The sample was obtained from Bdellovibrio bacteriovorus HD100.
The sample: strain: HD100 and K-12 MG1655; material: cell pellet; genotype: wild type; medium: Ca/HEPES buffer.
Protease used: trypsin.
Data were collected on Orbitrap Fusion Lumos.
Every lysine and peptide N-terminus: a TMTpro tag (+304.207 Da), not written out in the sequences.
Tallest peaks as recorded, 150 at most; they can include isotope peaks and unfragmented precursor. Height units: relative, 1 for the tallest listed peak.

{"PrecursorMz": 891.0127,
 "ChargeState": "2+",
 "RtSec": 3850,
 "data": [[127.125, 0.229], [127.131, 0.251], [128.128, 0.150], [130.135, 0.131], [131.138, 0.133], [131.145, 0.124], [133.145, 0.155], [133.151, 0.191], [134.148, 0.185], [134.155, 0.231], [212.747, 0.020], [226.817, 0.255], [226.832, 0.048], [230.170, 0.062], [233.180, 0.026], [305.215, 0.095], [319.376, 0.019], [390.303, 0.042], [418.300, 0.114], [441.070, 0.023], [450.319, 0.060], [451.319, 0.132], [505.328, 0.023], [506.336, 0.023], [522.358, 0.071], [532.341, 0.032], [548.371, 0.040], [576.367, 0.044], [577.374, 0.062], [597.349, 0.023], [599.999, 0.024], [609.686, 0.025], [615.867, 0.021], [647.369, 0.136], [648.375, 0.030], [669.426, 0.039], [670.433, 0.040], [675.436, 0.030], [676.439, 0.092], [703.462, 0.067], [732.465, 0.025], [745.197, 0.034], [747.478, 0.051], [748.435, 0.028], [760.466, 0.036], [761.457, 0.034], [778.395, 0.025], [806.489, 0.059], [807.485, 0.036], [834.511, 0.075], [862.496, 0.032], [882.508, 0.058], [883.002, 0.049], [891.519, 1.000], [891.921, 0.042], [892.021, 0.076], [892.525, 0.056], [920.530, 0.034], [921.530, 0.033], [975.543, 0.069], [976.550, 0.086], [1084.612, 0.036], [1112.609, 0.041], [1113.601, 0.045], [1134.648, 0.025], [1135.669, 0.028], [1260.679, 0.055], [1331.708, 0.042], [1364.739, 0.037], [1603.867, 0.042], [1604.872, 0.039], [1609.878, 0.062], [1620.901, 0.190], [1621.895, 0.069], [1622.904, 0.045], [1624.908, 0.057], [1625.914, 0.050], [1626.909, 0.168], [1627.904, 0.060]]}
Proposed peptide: INDLTNHFAK
Est. probability: 99%
Modifications: only the fixed ones
Formula: C68[13C]14H131N17[15N]4O22
Precursor error: -1.1 ppm
Bond coverage: 9 of 9
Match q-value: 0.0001
Precursor neutral mass: 1780.011 Da
Residues whose order the peaks leave open: none
Ion assignments: y1 = 451.32; y2 = 522.36; y3 = 669.43; y4 = 806.49; y5 = 920.53; y7 = 1134.65; b1 = 418.30; b2 = 532.34; b3 = 647.37; b4 = 760.47; b6 = 975.54; b7 = 1112.61; y2-17 = 505.33; a1 = 390.30; a7 = 1084.61; prec-17(2+) = 882.51; whole tag = 305.22; tag reporter = 127.13; tag reporter = 127.13; tag reporter = 128.13; tag reporter = 130.14; tag reporter = 131.14; tag reporter = 131.15; tag reporter = 133.15; tag reporter = 133.15; tag reporter = 134.15; tag reporter = 134.16; b3 iso1 = 648.38; y4 iso1 = 807.49; prec-17(2+) iso1 = 883.00; y5 iso1 = 921.53